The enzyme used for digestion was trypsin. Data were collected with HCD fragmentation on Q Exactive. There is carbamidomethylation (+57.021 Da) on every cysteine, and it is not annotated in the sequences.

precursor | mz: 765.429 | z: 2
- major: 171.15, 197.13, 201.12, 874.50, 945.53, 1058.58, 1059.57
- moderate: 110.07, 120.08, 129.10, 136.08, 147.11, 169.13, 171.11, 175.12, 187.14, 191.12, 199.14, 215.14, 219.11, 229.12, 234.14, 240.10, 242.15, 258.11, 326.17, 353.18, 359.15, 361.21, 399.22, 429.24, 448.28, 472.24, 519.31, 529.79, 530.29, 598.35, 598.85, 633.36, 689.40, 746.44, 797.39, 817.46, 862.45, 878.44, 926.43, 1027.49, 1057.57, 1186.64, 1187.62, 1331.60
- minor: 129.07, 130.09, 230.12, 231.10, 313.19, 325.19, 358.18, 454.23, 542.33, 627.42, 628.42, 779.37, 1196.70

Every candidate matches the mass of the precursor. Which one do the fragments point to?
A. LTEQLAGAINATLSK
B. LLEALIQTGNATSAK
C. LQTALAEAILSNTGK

Answer: A, LTEQLAGAINATLSK.

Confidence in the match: firm
Ions assigned:
129.10,y(1)-H2O+
130.09,y(1)-NH3+
147.11,y(1)+
187.14,a(2)+
197.13,b(2)-H2O+
215.14,b(2)+
234.14,y(2)+
242.15,int LAG
313.19,int QLA
326.17,b(3)-H2O+
359.15,int TEQ
429.24,y(9)-NH3++
448.28,y(4)+
454.23,b(4)-H2O+
472.24,b(4)+
519.31,y(5)+
633.36,y(6)+
746.44,y(7)+
874.50,y(9)+
945.53,y(10)+